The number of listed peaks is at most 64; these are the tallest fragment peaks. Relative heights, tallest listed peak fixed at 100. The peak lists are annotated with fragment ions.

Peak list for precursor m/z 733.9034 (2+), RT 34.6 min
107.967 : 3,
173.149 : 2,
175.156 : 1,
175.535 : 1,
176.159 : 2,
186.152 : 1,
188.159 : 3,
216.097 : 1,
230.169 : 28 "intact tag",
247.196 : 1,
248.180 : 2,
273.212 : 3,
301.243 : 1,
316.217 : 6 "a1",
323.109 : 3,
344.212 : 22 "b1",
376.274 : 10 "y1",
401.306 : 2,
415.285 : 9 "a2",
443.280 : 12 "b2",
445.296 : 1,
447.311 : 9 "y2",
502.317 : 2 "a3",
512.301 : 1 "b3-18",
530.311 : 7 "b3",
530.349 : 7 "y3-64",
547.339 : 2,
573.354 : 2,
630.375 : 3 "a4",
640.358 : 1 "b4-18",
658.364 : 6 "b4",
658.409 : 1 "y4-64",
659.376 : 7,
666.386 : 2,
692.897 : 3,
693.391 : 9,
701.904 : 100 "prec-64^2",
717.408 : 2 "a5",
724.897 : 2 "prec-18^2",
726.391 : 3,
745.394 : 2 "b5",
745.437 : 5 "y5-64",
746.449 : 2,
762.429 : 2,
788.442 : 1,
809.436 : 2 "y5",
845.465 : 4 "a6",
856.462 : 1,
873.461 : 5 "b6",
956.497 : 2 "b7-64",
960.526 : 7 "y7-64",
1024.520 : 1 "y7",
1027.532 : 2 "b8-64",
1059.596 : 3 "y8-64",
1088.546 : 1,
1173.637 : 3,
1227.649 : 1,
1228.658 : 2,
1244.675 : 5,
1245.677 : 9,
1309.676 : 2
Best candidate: [+229.1629]-NVSQSQM[+15.9949]AK[+229.1629]
Match probability: 99%
Elemental formula: C55[13C]8H109N15[15N]2O20S
Precursor mass error: -2.9 ppm
Bonds covered: 8 of 8
Residues the ladder does not order: none

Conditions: The sample was taken from Mus musculus. Experimental condition: material: CD4+ T cell blasts; extract: streptavidin affinity purification; mixed: p110δ-AviTag vs control pull-down, unstimulated vs TCR-stimulated. Digestion was done with trypsin. Fragmentation: HCD; instrument: Q Exactive Plus.